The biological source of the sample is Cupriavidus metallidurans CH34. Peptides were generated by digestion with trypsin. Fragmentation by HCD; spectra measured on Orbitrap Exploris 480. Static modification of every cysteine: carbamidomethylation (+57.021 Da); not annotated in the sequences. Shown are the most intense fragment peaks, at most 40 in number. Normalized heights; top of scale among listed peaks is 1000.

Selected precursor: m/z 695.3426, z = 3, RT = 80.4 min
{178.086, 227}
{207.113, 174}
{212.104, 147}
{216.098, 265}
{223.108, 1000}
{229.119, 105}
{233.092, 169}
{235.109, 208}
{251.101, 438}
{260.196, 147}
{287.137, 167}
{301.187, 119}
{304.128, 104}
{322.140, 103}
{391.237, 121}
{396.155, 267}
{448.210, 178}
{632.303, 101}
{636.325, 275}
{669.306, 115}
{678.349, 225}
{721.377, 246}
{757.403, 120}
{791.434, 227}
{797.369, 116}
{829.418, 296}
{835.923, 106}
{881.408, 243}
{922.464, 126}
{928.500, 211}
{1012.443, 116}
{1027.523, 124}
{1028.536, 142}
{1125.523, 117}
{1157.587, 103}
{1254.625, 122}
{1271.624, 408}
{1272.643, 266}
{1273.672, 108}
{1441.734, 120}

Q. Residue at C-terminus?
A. Lysine, symbol K.

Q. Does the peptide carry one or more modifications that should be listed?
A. No.

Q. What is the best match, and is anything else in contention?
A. YSYASAGIGGTQHLSAEMLK
Probability: 99%

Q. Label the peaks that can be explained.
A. y2 260.20, y3 391.24, y6 678.35, y7 791.43, y8 928.50, y10 1157.59, y12 1271.62, y12²⁺ 636.33, y14 1441.73, y14²⁺ 721.38, y17²⁺ 835.92, b2 251.10, y12-NH3 1254.63, b2-H2O 233.09, b3-H2O 396.16, a2 223.11, internal-YA-CO 207.11, internal-SAG 216.10, internal-YA 235.11, internal-SYA-H2O 304.13, internal-SYA 322.14

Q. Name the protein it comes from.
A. Extra-cytoplasmic Solute Receptor (bug, Q1LIR8), residues 162 to 181.

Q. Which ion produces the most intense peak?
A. The peak at m/z 223.108 is a2: the first 2 residues (YS), charge 1+, minus CO.

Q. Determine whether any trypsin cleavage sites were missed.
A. Missed cleavages: none.

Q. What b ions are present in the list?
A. b2.